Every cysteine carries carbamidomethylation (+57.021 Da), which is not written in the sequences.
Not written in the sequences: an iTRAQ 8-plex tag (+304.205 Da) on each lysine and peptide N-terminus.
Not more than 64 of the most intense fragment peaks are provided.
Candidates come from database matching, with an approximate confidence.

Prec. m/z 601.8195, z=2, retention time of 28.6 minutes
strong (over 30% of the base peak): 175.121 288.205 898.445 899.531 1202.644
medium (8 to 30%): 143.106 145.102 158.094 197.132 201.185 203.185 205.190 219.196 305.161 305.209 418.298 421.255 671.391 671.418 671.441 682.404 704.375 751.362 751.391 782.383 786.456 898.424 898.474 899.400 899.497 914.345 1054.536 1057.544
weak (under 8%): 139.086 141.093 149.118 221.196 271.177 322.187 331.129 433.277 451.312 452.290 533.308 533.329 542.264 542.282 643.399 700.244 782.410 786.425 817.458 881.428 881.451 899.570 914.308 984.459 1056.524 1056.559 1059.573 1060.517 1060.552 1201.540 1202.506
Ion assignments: 175.12 is y1 +R | 322.19 is y2 +F | 421.26 is y3 +V | 751.36 is y6 +SNE | 452.29 is b1 +F | 782.41 is b4 +SNE | 881.45 is b5 +V | 158.09 is y1-NH3 | 305.16 is y2-NH3 | 1202.64 is prec
Proposed sequence: FSNEVFR (highly likely)
Mods: only the fixed ones | Elemental formula: C48[13C]7H83N14[15N]O15 | Matched intensity: 27% | Backbone bonds with an ion: 4 of 6 | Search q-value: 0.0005 | Protein match: SAM domain-containing protein (SAMD9L, A0ABI7WMZ1) | Protein positions: 217-223 | Precursor neutral mass: 1201.624 Da

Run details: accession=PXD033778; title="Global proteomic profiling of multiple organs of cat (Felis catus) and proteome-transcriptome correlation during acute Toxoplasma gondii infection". In terms of species, the sample is from Felis catus. Protease: trypsin. Note that the instrument was TripleTOF 5600.